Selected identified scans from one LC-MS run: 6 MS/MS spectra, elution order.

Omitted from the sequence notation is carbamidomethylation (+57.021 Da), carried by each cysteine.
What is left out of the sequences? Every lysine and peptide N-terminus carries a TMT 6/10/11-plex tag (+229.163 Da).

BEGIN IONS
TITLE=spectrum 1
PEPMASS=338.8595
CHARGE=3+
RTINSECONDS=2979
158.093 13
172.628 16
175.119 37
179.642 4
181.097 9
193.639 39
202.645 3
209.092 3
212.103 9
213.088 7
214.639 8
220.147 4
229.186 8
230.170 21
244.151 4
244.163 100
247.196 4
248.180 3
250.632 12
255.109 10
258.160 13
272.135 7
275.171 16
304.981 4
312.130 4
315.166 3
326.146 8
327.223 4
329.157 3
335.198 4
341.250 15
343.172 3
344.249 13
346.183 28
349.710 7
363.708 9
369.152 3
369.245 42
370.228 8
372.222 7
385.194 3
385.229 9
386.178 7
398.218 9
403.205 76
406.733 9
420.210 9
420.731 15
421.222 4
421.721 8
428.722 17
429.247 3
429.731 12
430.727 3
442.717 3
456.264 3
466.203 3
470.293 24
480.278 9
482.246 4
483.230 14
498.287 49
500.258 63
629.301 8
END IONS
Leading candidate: REPGGNR, probability 0.99
Mods: only the fixed ones
Precursor error: -0.3 ppm
Backbone bonds with an ion: 6 of 6
Protein: Fatty acid synthase (FASN, P49327)
Ions assigned: y1 175.119, y3 346.183, y4 403.205, y5 500.258, y5++ 250.632, y6 629.301, b1++ 193.639, b2++ 258.160, b4++ 335.198, b5++ 363.708, b6++ 420.731, y1-NH3 158.093, y2-NH3 272.135, y3-NH3 329.157, y4-H2O 385.194, y4-NH3 386.178, y5-NH3 483.230, b2-NH3 498.287, int. PGG 212.103, int. PGGN 326.146, cleaved tag 230.170

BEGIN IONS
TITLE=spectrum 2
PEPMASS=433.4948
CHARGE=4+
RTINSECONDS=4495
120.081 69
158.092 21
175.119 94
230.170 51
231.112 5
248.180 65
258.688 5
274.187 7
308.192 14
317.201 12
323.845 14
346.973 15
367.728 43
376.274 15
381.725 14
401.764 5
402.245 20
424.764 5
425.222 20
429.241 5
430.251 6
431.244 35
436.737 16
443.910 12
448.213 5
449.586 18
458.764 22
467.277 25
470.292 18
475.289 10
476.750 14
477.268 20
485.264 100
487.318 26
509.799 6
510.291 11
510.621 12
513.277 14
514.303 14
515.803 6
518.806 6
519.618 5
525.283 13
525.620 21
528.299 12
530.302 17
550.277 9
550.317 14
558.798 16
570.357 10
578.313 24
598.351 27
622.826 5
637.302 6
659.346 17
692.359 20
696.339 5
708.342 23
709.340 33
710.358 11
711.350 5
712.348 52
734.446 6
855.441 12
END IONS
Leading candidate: RTQFPGREQQVR, probability 0.99
Mods: only the fixed ones
Precursor error: -2.2 ppm
Backbone bonds with an ion: 10 of 11
Protein: Transmembrane and ubiquitin-like domain-containing protein 1 (TMUB1, Q9BVT8)
Ions assigned: y1 175.119, y2 274.187, y3 402.245, y4 530.302, y5 659.346, y7++ 436.737, y8++ 485.264, y8+++ 323.845, y9++ 558.798, y10++ 622.826, b2 487.318, b3++ 308.192, b4++ 381.725, b5++ 430.251, b6++ 458.764, b9+++ 443.910, b11+++ 519.618, y1-NH3 158.092, y4-NH3 513.277, y7-NH3 855.441, y8-NH3++ 476.750, b2-NH3 470.292, b3-NH3 598.351, b7-NH3++ 528.299, p-NH3++++ 429.241, int. PGREQQ 696.339, imm(F) 120.081, cleaved tag 230.170

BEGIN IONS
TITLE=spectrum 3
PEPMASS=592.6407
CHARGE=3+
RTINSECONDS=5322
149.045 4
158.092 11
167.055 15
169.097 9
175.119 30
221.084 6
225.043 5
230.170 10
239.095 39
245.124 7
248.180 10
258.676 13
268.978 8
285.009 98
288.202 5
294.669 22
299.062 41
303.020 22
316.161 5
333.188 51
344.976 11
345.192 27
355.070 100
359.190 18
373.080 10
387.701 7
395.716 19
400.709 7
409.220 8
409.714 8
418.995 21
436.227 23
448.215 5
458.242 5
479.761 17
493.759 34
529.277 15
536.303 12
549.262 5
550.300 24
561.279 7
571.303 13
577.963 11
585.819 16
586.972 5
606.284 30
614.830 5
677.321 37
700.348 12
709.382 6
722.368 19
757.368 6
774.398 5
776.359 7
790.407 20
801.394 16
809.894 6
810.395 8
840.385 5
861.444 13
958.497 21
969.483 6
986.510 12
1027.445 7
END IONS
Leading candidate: SRDETPALAGTDASR, probability 0.99
Mods: only the fixed ones
Precursor error: -0.5 ppm
Backbone bonds with an ion: 11 of 14
Protein: Thrombospondin type-1 domain-containing protein 4 (THSD4, Q6ZMP0)
Ions assigned: y1 175.119, y3 333.188, y4 448.215, y5 549.262, y6 606.284, y7 677.321, y8 790.407, y9 861.444, y10 958.497, b3++ 294.669, b4++ 359.190, b5++ 409.714, b6++ 458.242, b7 986.510, b7++ 493.759, b8++ 550.300, b9++ 585.819, b12++ 722.368, y1-NH3 158.092, y2-NH3 245.124, y3-NH3 316.161, b3-NH3 571.303, b4-NH3 700.348, b5-H2O++ 400.709, b7-NH3 969.483, int. PA 169.097, cleaved tag 230.170

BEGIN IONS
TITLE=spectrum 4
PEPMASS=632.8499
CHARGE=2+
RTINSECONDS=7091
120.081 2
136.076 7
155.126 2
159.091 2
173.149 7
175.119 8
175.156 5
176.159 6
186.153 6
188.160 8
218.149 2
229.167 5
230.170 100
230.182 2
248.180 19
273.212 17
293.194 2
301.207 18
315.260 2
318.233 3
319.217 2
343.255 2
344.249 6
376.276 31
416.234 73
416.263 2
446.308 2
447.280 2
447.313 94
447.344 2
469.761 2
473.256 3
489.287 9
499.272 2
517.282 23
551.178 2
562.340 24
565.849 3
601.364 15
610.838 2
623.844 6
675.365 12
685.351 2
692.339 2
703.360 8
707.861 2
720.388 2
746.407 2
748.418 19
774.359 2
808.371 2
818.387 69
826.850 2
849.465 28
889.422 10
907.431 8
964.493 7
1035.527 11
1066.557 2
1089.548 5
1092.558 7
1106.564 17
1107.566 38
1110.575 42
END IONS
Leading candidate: ADTWDAK, probability 0.99
Mods: only the fixed ones
Precursor error: -1.0 ppm
Backbone bonds with an ion: 6 of 6
Protein: E3 ubiquitin-protein ligase TRIP12 (TRIP12, Q14669)
Ions assigned: y1 376.276, y2 447.313, y3 562.340, y4 748.418, y5 849.465, y6 964.493, b1 301.207, b2 416.234, b3 517.282, b4 703.360, b5 818.387, b6 889.422, b3-H2O 499.272, b4-H2O 685.351, a1 273.212, a3 489.287, a4 675.365, p-H2O++ 623.844, imm(W) 159.091, cleaved tag 230.170

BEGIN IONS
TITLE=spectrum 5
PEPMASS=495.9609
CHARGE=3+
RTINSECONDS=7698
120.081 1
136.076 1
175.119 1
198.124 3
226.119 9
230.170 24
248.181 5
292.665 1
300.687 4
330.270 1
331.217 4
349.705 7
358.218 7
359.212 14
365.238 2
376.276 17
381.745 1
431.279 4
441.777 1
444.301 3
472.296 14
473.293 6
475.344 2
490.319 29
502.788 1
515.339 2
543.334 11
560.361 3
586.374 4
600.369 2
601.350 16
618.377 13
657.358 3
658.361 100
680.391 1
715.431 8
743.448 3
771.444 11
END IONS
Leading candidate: ELADLPQNK, probability 0.99
Mods: only the fixed ones
Precursor error: +0.3 ppm
Backbone bonds with an ion: 8 of 8
Protein: CDKN2A-interacting protein (CDKN2AIP, Q9NXV6)
Ions assigned: y1 376.276, y2 490.319, y3 618.377, y4 715.431, y4++ 358.218, b1 359.212, b2 472.296, b3 543.334, b4 658.361, b5 771.444, y2-NH3 473.293, y3-H2O 600.369, y3-NH3 601.350, y4-NH3++ 349.705, a1 331.217, a2 444.301, a3 515.339, a5 743.448, int. PQ-CO 198.124, int. PQ 226.119, cleaved tag 230.170

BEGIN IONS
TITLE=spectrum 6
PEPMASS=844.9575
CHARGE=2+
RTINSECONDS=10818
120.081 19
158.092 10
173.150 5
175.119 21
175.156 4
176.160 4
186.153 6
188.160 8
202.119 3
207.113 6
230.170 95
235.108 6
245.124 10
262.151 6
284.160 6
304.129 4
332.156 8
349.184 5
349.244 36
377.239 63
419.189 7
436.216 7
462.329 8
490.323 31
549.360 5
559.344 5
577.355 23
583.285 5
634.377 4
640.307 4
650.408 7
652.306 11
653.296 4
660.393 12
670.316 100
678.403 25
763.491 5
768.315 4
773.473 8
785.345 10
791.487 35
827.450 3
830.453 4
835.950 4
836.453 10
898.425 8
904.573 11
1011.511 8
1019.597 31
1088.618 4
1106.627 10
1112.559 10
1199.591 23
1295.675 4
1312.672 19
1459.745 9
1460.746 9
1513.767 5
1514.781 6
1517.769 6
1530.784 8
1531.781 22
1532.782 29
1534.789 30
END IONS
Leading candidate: FLSTLLDSFSSSR, probability 0.99
Mods: only the fixed ones
Precursor error: +1.2 ppm
Backbone bonds with an ion: 12 of 12
Protein: E3 ubiquitin-protein ligase listerin (LTN1, O94822)
Ions assigned: y1 175.119, y2 262.151, y3 349.184, y4 436.216, y5 583.285, y6 670.316, y7 785.345, y8 898.425, y9 1011.511, y10 1112.559, y11 1199.591, y12 1312.672, b1 377.239, b2 490.323, b3 577.355, b4 678.403, b5 791.487, b6 904.573, b7 1019.597, b8 1106.627, y1-NH3 158.092, y2-NH3 245.124, y3-NH3 332.156, y4-NH3 419.189, y6-H2O 652.306, y6-NH3 653.296, y7-NH3 768.315, b3-H2O 559.344, b4-H2O 660.393, b5-H2O 773.473, b8-H2O 1088.618, a1 349.244, a2 462.329, a3 549.360, a4 650.408, a5 763.491, p-H2O++ 835.950, int. SF-CO 207.113, int. SF 235.108, imm(F) 120.081, cleaved tag 230.170

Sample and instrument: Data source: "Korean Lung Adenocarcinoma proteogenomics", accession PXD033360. Taxon: Homo sapiens. Recorded for this sample: material: lung tissue; clinical group: never-smoker lung adenocarcinoma without EGFR or ALK alteration; extract: tryptic peptides, high-pH reversed-phase fraction, global proteome; fraction: 10. Proteolysis: trypsin. Instrument = Q Exactive; fragmentation = HCD.